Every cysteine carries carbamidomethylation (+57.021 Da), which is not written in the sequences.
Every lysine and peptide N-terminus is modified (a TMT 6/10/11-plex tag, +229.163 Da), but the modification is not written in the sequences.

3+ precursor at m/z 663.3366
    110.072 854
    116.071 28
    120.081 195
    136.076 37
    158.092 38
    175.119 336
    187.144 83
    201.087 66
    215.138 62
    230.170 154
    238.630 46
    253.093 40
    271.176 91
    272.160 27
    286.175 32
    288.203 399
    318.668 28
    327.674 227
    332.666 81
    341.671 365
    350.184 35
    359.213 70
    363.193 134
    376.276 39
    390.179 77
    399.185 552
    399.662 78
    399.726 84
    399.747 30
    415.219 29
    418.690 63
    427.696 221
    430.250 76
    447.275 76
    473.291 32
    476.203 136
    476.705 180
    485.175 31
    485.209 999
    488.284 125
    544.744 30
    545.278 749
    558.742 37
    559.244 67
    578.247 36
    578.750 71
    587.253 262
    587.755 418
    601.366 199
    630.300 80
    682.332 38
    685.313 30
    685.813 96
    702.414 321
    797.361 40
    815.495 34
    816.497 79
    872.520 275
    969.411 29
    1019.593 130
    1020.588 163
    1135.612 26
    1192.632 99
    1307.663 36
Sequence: EAN[+0.9840]HDGDFGITLAELR
P(correct): 99%
Alternatives: n/a
Modifications: deamidation on N3
Elemental formula: C83[13C]4H135N22[15N]O30
Monoisotopic mass: 1986.9850 Da
Error: +1.5 ppm
Explained intensity: 79%
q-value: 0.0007
Protein: Plasma membrane calcium-transporting ATPase 1 (Atp2b1, P11505)
Protein positions: 20-35
Neutral mass: 1986.988 Da
Order not shown by the fragments: A13-E14
Peak labels:
485.209 b7++
110.072 Imm-H
545.278 b3
399.185 b5++
288.203 y2
341.671 b4++
175.119 y1
702.414 y6
872.520 y8
587.253 b9++
427.696 b6++
601.366 y5
120.081 Imm-F
1020.588 y9 13C
230.170 tag ion
476.203 b7-H2O++
1019.593 y9
488.284 y4
685.813 b11-NH3++
271.176 y2-NH3
187.144 int(IT-CO)
332.666 b4-H2O++
390.179 b5-H2O++
430.250 b2
359.213 b1
201.087 int(AE)
418.690 b6-H2O++
215.138 int(IT)
797.361 b5
253.093 int(N[+0.9840]H)
158.092 y1-NH3
682.332 b4
558.742 b8++
578.247 b9-H2O++
815.495 y7
286.175 int(TLA)
685.313 b11-H2O++
415.219 int(TLAE)
969.411 b7
272.160 int(GIT)

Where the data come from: Origin (species): Rattus norvegicus. For digestion, trypsin was used. Instrument: Q Exactive (fragmentation by HCD).